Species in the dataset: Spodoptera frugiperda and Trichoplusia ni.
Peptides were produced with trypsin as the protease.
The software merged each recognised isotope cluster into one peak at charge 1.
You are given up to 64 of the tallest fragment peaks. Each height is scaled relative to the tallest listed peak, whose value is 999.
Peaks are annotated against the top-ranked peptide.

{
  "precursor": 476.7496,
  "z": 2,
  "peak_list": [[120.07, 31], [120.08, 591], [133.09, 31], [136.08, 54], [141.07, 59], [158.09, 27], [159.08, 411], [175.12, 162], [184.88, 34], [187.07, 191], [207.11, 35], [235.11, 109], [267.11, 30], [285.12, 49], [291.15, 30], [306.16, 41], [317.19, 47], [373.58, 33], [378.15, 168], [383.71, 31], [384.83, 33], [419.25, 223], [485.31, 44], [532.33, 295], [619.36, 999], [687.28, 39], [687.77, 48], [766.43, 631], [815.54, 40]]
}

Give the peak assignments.
- y1, 175.12
- y2, 306.16
- y3, 419.25
- y4, 532.33
- y5, 619.36
- y6, 766.43
- y6^2, 383.71
- b2, 187.07
- y1-17, 158.09
- a2, 159.08
- int FS-28, 207.11
- int FS, 235.11
- imm(F), 120.08

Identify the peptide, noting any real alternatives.
DAFSLLMR (prob. 99%)

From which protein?
Choline transporter-like protein (LOC118263117, A0A9R0EW71, Spodoptera frugiperda), residues 610 to 617; the same sequence is also encoded elsewhere (other genes: 2).

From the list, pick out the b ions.
b2.

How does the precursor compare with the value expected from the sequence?
The expected m/z is 476.7497, making the error -0.1 ppm.